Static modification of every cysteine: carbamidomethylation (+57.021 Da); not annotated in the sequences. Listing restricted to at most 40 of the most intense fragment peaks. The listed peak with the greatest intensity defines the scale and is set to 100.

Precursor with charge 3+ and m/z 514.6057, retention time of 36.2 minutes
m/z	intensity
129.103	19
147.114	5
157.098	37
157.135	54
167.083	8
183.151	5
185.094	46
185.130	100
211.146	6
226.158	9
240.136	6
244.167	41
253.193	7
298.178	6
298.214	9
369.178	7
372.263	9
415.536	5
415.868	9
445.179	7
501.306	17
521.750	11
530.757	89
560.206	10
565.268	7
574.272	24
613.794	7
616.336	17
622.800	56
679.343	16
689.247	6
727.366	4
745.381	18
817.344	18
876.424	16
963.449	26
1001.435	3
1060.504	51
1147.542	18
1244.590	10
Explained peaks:
| m/z | ion |
|---|---|
| 147.11 | y(1)+ +K |
| 244.17 | y(2)+ +P |
| 372.26 | y(3)+ +K |
| 501.31 | y(4)+ +E |
| 616.34 | y(5)+ +D |
| 745.38 | y(6)+ +E |
| 876.42 | y(7)+ +M |
| 963.45 | y(8)+ +S |
| 1060.50 | y(9)+ +P |
| 530.76 | y(9)++ |
| 1147.54 | y(10)+ +S |
| 574.27 | y(10)++ |
| 1244.59 | y(11)+ +P |
| 622.80 | y(11)++ |
| 415.54 | y(11)+++ |
| 679.34 | y(12)++ +L |
| 185.13 | b(2)+ +IA |
| 298.21 | b(3)+ +L |
| 129.10 | y(1)-H2O+ |
| 226.16 | y(2)-H2O+ |
| 727.37 | y(6)-H2O+ |
| 521.75 | y(9)-H2O++ |
| 565.27 | y(10)-H2O++ |
| 613.79 | y(11)-H2O++ |
| 157.14 | a(2)+ |
| 157.10 | internal PS-CO |
| 167.08 | internal PS-H2O |
| 183.15 | internal LP-CO |
| 185.09 | internal PS |
| 211.15 | internal LP |
| 298.18 | internal LPS |
| 369.18 | internal PSPS |
| 445.18 | internal PSME |
| 560.21 | internal PSMED |
| 689.25 | internal PSMEDE |
Top hit: IALPSPSMEDEKPK (99%)
Molecular formula: C67H112N16O23S
Calculated monoisotopic mass: 1540.7807 Da
Mass error: +9.4 ppm
Backbone bonds with an ion: 12 of 13
Source protein: Activin receptor type-1 (ACVR1, Q04771)
Residues: 14-27

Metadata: Organism of origin: Homo sapiens. Frag. method: HCD.